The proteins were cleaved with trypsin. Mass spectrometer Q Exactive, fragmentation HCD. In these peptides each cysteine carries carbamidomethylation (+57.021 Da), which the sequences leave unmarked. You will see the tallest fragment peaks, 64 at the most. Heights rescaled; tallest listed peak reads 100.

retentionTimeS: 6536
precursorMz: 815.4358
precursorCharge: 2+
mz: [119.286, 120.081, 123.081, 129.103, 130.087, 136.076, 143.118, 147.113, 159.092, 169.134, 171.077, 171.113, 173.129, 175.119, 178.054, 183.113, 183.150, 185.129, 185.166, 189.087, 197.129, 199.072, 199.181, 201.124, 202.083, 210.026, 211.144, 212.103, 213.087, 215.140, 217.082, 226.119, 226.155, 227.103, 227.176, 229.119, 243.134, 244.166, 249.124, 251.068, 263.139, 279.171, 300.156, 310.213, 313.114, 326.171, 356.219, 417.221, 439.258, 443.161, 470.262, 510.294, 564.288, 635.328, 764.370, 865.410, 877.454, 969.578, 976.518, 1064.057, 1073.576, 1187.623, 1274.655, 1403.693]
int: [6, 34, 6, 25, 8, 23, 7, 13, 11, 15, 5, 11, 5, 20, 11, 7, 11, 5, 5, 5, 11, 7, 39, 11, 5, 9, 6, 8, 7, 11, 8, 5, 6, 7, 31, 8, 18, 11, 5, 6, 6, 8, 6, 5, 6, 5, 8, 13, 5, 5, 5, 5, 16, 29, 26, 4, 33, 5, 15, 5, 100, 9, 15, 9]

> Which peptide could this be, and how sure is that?
LLESNPVLEAFGNAR
Match probability: 99%

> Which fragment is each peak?
imm. F = 120.08, internal-PV-CO = 169.13, y1 = 175.12, internal-ES-CO = 189.09, internal-PV = 197.13, internal-ES-H2O = 199.07, a2 = 199.18, internal-SN = 202.08, internal-NP = 212.10, internal-LE-CO = 215.14, internal-ES = 217.08, b2 = 227.18, internal-LE = 243.13, internal-PVL = 310.21, b3 = 356.22, y4 = 417.22, internal-PVLE = 439.26, internal-PVLEA = 510.29, y5 = 564.29, y6 = 635.33, y7 = 764.37, y8 = 877.45, y9 = 976.52, y10 = 1073.58, y11 = 1187.62, y12 = 1274.66, y13 = 1403.69